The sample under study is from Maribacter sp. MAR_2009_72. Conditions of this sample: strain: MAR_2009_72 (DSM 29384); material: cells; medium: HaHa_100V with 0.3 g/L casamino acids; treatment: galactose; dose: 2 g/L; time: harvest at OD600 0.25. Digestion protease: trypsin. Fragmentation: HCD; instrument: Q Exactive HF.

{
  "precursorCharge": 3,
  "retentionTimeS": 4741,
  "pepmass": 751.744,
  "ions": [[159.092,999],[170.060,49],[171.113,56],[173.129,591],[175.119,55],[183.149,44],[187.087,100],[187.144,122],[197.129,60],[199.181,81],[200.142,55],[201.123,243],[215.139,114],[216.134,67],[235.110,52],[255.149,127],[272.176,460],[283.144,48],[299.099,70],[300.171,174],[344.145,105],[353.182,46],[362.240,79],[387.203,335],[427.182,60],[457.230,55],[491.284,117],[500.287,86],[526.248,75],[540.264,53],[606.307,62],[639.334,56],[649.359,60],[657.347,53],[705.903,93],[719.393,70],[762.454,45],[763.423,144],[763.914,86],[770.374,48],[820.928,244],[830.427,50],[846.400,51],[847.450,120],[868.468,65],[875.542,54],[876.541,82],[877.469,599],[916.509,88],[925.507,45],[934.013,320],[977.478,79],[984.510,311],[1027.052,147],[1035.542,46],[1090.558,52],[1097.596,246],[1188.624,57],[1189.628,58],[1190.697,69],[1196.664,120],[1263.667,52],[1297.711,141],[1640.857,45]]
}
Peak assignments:
m/z 362.240: y3 +SKK
m/z 491.284: y4 +E
m/z 606.307: y5 +D
m/z 719.393: y6 +L
m/z 847.450: y7 +Q
m/z 984.510: y8 +H
m/z 1097.596: y9 +L
m/z 1196.664: y10 +V
m/z 1297.711: y11 +T
m/z 649.359: y11++
m/z 705.903: y12++ +L
m/z 1640.857: y14 +DD
m/z 820.928: y14++
m/z 877.469: y15++ +I
m/z 934.013: y16++ +I
m/z 1027.052: y17++ +W
m/z 201.123: b2 +SL
m/z 387.203: b3 +W
m/z 500.287: b4 +I
m/z 830.427: y7-NH3
m/z 868.468: y15-H2O++
m/z 925.507: y16-NH3++
m/z 173.129: a2
m/z 187.144: LT-CO internal
m/z 197.129: LT-H2O internal
m/z 215.139: LT internal
m/z 216.134: SK internal
m/z 272.176: LW-CO internal
m/z 300.171: LW internal
m/z 344.145: IDD internal
m/z 457.230: IIDD internal
m/z 159.092: imm. W
What it could be:
1. SLWIIDDLTVLHQLDESKK (confidence 99%)
Intensity explained: 75%
Bond coverage: 14 of 18
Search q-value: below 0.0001
Observed mass: 2252.210 Da
Residues whose order the peaks leave open: S1-L2, S17-K19